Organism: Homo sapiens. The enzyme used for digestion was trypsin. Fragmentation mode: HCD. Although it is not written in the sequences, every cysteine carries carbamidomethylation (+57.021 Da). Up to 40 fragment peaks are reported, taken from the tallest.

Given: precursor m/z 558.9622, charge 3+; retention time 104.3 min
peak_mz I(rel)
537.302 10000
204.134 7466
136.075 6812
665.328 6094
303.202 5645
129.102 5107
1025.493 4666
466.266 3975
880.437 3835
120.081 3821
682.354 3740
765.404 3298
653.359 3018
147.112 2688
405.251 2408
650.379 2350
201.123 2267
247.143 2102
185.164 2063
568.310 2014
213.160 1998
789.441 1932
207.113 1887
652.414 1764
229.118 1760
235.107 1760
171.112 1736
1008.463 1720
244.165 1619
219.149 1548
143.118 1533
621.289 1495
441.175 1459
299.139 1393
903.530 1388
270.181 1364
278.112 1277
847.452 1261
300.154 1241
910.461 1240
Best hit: KLYYNLDDIAYVGK
Confidence: 0.99
Chemical formula: C79H119N17O23 | Calculated monoisotopic mass: 1673.8665 Da | Precursor mass error: -1.0 ppm | Bonds covered: 11 of 13 | Taxon: Homo sapiens | Observed mass: 1673.865 Da
Peak annotations:
129.102 y1-H2O
136.075 immonium Y
147.112 y1
201.123 LD-CO internal
204.134 y2
207.113 AY-CO internal
229.118 LD internal
235.107 AY internal
278.112 YN internal
300.154 DIA internal
303.202 y3
405.251 b3
441.175 YYN internal
466.266 y4
537.302 y5
568.310 b4
650.379 y6
665.328 b5-NH3
682.354 b5
765.404 y7
880.437 y8
910.461 b7
1008.463 b8-NH3
1025.493 b8